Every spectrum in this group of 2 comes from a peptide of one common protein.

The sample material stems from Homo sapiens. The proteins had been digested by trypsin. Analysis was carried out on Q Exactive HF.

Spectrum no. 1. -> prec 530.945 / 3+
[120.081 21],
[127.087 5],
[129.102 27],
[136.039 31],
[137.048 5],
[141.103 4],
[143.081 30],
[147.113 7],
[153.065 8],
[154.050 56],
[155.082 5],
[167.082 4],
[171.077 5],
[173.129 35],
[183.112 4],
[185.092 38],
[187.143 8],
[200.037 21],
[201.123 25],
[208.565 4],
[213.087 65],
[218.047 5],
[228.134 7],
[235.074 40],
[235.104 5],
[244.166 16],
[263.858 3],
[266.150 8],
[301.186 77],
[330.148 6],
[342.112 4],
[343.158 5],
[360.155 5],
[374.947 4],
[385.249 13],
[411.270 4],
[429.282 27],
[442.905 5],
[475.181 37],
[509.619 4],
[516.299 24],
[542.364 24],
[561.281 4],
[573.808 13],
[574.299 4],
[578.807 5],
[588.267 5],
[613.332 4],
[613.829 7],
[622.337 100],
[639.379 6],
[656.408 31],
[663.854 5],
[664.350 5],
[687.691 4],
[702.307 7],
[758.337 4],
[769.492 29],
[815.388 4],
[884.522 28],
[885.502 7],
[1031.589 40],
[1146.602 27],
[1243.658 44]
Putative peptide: ISM(ox)PDFDLNLKGPK - high, 99%
Identified fragments:
ion	m/z
imm(F)	120.081
int GP-CO	127.087
y1-H2O+	129.102
y1+	147.113
int GP	155.082
a2+	173.129
b2-H2O+	183.112
int PD-CO	185.092
b2+	201.123
int PD	213.087
int LN	228.134
int SM(ox)	235.074
y2+	244.166
y3+	301.186
b3-H2O+	330.148
int DLN	343.158
int PDF	360.155
y7++	385.249
y4-H2O+	411.270
y4+	429.282
int PDFD	475.181
y9++	516.299
y5+	542.364
y10++	573.808
int PDFDL	588.267
y11-H2O++	613.332
y11-NH3++	613.829
y11++	622.337
y6-NH3+	639.379
y6+	656.408
int PDFDLN	702.307
b7-CH4SO+	758.337
y7+	769.492
y8+	884.522
y9+	1031.589
y10+	1146.602
y11+	1243.658

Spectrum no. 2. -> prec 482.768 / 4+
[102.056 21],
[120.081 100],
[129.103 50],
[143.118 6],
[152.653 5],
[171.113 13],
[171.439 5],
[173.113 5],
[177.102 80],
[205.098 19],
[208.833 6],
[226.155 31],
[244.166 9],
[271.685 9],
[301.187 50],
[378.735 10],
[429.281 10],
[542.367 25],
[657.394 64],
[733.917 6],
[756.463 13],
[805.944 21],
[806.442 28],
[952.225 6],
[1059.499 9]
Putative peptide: IGFSGPKLEGGEVDLKGPK - high, 99%
Identified fragments:
ion	m/z
imm(E)	102.056
imm(F)	120.081
y1-H2O+	129.103
a2+	143.118
b2+	171.113
int GF-CO	177.102
int GF	205.098
y2-H2O+	226.155
y2+	244.166
y5++	271.685
y3+	301.187
y7++	378.735
y4+	429.281
y5+	542.367
y6+	657.394
y14++	733.917
y7+	756.463
y16++	805.944
y16++ 13C	806.442

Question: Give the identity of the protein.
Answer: Neuroblast differentiation-associated protein AHNAK (AHNAK, Q09666).